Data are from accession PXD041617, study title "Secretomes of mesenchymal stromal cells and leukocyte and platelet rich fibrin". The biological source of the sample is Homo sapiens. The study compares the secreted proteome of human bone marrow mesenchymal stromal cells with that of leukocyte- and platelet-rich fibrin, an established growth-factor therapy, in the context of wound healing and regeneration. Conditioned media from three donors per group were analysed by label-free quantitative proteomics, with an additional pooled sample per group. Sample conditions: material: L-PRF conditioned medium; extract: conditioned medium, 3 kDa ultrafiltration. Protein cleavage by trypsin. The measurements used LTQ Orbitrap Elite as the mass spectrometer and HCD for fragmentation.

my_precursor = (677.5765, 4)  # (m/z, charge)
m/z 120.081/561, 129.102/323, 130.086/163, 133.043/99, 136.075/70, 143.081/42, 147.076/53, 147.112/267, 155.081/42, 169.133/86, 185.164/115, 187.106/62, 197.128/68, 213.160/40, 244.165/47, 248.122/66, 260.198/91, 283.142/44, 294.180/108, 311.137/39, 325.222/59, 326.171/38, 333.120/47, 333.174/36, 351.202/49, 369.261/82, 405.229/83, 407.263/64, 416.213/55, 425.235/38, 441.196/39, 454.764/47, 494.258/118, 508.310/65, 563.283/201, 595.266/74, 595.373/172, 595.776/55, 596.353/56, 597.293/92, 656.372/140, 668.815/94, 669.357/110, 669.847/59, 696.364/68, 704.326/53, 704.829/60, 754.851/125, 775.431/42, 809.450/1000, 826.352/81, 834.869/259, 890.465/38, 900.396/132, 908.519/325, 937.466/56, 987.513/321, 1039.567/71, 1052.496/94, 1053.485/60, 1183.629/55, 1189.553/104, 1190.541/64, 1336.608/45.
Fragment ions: b7 809.450; imm(F) 120.081; b8 908.519; y1-H2O 129.102; y1 147.112; y13(2+) 834.869; y1-NH3 130.086; y14(2+) 900.396; y12(2+) 754.851; a2 185.164; y9 1189.553; imm(C(cam)) 133.043; y10(2+) 668.815; y8 1052.496; y2 260.198; b7(2+) 405.229; b3 369.261; y13-NH3(2+) 826.352; b9 1039.567; y4 508.310; y3 407.263; y11(2+) M+1 704.829; y7 937.466; y11(2+) 704.326; b8(2+) 454.764; internal C[Carbamidomethyl]TA 333.120; y10 1336.608; b2 213.160; internal PEVD 441.196; internal PEV 326.171
Candidate: LVRPEVDVMC[Carbamidomethyl]TAFHDNE[Carbamidomethyl]ETFLK (prob. 0.35); else LVRPEVDVMC[Carbamidomethyl]TAFHDNEE[Carbamidomethyl]TFLK (prob. 0.35); else other (prob. 0.30)